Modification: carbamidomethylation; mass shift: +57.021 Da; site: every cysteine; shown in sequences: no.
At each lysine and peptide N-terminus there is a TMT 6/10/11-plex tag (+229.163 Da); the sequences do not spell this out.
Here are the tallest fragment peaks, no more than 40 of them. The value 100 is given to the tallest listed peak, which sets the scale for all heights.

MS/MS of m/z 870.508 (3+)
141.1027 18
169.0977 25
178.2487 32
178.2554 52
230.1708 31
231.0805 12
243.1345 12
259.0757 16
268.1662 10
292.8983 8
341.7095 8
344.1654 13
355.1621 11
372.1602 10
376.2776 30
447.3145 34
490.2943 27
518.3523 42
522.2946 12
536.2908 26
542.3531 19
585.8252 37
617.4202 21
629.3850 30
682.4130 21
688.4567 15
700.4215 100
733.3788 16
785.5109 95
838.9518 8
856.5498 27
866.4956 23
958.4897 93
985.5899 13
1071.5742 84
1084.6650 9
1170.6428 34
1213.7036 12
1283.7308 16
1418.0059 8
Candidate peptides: none found
Precursor neutral mass: 2608.502 Da

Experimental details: Organism: Desulfitobacterium hafniense DCB-2. Conditions of this sample: strain: DCB-2; material: cells; extract: OFF-Gel peptide fraction; fraction: 01. The sample was digested using trypsin. Instrument = Orbitrap Fusion Lumos; fragmentation = HCD.